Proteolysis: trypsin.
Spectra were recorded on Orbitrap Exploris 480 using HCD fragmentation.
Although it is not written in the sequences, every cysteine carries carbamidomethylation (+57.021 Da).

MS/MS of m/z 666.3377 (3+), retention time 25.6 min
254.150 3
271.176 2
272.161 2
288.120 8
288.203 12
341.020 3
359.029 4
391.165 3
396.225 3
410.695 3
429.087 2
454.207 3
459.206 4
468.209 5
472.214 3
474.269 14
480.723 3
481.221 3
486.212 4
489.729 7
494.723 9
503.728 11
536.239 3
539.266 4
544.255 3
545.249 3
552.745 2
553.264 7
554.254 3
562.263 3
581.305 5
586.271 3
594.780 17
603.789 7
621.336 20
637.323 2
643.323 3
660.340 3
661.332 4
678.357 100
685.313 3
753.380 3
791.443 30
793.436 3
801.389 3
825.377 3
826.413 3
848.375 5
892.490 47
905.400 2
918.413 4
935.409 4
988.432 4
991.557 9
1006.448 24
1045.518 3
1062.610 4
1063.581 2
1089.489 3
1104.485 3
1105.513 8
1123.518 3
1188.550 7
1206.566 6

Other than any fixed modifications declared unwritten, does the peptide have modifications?
No modification to report.

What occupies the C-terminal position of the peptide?
That is arginine (R).

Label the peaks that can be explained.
{"y2": 288.203, "y4": 474.269, "y5": 621.336, "y6": 678.357, "y7": 791.443, "y7^2+": 396.225, "y8": 892.490, "y9": 991.557, "b6": 685.313, "b7": 848.375, "b8": 935.409, "b8^2+": 468.209, "b9": 1006.448, "b9^2+": 503.728, "b10": 1105.513, "b10^2+": 553.264, "b11": 1206.566, "b11^2+": 603.789, "y2-17": 271.176, "y6-17": 661.332, "b8-18^2+": 459.206, "b9-18": 988.432, "b9-18^2+": 494.723, "b10-18^2+": 544.255, "b11-18": 1188.550, "b11-18^2+": 594.780, "internal-AVT-18": 254.150, "internal-AVT": 272.161, "internal-GFGE": 391.165}

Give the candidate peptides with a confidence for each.
#1 TPEKDNYSAVTIGFGEIR	0.99

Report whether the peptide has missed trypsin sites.
It contains 1, located after K4.

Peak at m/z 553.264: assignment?
At m/z 553.264: b10^2+, corresponding to the first 10 residues (TPEKDNYSAV), charge 2+.